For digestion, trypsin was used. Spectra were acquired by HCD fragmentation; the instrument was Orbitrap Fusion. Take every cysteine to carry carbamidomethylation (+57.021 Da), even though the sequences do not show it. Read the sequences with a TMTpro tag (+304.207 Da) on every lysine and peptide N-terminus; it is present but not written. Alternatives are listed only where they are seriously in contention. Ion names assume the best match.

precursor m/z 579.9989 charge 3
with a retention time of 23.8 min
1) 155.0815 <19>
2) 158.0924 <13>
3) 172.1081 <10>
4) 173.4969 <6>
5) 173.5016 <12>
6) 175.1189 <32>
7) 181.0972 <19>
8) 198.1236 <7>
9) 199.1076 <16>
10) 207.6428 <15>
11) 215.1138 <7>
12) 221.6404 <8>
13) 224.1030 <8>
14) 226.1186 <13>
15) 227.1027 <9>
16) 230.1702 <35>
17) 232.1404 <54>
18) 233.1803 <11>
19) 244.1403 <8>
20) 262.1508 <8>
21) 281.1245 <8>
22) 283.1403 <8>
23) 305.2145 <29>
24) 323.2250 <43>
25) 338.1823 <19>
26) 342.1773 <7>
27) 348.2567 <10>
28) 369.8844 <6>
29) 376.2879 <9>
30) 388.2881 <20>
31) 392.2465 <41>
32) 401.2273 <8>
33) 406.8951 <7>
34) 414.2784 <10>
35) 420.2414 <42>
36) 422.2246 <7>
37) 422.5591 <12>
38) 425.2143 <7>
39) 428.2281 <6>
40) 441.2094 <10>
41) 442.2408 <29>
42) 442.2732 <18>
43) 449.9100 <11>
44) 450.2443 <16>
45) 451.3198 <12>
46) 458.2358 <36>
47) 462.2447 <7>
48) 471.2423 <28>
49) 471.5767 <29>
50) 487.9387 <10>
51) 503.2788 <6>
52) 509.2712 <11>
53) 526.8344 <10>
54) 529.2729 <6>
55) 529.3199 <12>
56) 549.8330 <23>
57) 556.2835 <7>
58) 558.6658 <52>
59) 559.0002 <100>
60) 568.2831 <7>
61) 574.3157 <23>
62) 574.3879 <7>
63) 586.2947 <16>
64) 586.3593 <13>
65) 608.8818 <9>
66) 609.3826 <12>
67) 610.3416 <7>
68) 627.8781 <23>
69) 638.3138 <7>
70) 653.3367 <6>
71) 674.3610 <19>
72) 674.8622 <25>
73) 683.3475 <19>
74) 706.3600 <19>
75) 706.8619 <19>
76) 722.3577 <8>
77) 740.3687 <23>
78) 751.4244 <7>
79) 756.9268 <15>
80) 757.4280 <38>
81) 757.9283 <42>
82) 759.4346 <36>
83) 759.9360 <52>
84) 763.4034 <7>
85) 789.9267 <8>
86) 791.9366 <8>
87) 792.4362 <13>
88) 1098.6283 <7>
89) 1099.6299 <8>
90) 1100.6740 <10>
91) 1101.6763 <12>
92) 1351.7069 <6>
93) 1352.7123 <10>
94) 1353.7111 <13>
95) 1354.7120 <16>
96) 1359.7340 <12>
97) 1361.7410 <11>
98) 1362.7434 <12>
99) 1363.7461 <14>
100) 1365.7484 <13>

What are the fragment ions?
y1 +R: 175.1189
y2 +G: 232.1404
y3++ +E: 181.0972
y4 +P: 458.2358
y7 +PLK: 1100.6740
y8++ +A: 586.3593
b1 +D: 420.2414
b3 +M(ox)A: 638.3138
y1-NH3: 158.0924
y2-NH3: 215.1138
y4-NH3: 441.2094
b2-CH4SO: 503.2788
b3-CH4SO: 574.3157
a1: 392.2465
prec-CH4SO+++: 558.6658
whole tag: 305.2145
prec-CH4SO+++ iso1: 559.0002
y7 iso1: 1101.6763

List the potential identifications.
DM(ox)APLKPEGR [0.99]